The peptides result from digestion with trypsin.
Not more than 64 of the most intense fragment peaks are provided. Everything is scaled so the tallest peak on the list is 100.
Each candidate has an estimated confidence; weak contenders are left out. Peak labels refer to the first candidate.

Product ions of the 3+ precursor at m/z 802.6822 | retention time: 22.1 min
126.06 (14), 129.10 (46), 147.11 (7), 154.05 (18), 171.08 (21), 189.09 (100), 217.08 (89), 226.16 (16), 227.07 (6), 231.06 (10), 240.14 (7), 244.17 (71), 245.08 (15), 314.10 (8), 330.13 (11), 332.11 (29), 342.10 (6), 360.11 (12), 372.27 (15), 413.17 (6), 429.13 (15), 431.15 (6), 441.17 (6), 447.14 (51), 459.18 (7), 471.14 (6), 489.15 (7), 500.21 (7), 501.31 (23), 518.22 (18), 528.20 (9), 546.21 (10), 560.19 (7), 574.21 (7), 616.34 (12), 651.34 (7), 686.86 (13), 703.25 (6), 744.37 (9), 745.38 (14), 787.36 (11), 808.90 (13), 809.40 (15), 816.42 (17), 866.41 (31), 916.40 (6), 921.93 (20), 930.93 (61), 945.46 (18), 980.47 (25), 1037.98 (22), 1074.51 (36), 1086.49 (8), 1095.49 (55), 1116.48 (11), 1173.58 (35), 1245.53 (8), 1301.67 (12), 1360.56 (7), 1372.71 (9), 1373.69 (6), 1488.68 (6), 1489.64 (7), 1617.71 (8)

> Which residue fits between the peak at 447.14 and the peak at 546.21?
Subtraction gives 99.07, which matches the residue mass of valine (V) (99.07).

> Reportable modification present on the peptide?
No, there is none to report.

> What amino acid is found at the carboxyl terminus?
That is lysine (K).

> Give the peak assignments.
y1: 147.11
y2: 244.17
y3: 372.27
y4: 501.31
y5: 616.34
y6: 745.38
y7: 816.42
y8: 945.46
y9: 1074.51
y10: 1173.58
y11: 1301.67
y11++: 651.34
y12: 1372.71
y12++: 686.86
y13++: 744.37
y14++: 808.90
y15++: 866.41
y16++: 930.93
y17++: 980.47
y18++: 1037.98
y19++: 1095.49
b2: 217.08
b3: 332.11
b4: 447.14
b5: 546.21
y1-H2O: 129.10
y2-H2O: 226.16
y16-H2O++: 921.93
y19-H2O++: 1086.49
b3-H2O: 314.10
b4-H2O: 429.13
b5-H2O: 528.20
a2: 189.09
a5: 518.22
internal ED-H2O: 227.07
internal DD: 231.06
internal ED: 245.08
internal DDV: 330.13
internal EDD-H2O: 342.10
internal EDD: 360.11
internal DEDA: 431.15
internal EDDV: 459.18
internal EDED: 489.15
y14++ isotope: 809.40

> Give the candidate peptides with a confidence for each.
SEDDVEDEDAKVEEAEDEKPK
How sure: very strong, 99%

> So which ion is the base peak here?
At m/z 189.09: a2, corresponding to the first 2 residues (SE), charge 1+, minus CO.

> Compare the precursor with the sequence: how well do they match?
Error +0.3 ppm vs. calculated m/z 802.6820.

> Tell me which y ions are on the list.
y1, y2, y3, y4, y5, y6, y7, y8, y9, y10, y11, y12, y13, y14, y15, y16, y17, y18 and y19.

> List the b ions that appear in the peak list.
b2, b3, b4 and b5.